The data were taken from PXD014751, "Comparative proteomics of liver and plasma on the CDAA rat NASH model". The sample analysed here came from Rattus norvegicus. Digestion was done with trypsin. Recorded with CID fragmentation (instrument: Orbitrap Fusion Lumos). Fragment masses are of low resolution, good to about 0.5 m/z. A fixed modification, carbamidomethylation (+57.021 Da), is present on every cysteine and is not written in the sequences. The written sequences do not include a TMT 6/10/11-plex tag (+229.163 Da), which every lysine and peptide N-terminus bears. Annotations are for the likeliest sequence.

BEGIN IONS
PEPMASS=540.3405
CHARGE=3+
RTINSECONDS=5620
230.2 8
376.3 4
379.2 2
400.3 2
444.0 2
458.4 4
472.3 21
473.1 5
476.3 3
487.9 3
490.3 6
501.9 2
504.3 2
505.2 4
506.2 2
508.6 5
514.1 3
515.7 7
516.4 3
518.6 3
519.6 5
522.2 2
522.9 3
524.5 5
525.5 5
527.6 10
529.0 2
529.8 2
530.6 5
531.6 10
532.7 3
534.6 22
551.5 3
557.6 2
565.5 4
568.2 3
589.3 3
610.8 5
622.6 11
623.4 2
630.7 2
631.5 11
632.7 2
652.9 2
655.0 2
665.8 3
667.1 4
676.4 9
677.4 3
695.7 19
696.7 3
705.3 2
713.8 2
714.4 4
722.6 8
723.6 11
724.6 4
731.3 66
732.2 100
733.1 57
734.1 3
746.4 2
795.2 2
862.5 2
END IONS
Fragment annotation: 376.3 -> y1; 490.3 -> y2; 589.3 -> y3; 676.4 -> y4; 862.5 -> y6; 667.1 -> y8^2; 400.3 -> b2; 565.5 -> b7^2; 622.6 -> b8^2; 472.3 -> b5^2 or y2-H2O; 534.6 -> precursor-H2O^3; 677.4 -> y4+i
Peptide call: GLKGESVNK
Conf.: almost certain, 99%
Runners-up: n/a
Elemental formula: C63[13C]12H130N15[15N]3O20 | Theoretical neutral mass: 1618.0022 Da | Mass error: -1.6 ppm | Intensity explained: 18% | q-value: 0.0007 | Taxon: Rattus norvegicus | Residues whose order the peaks leave open: G4-E5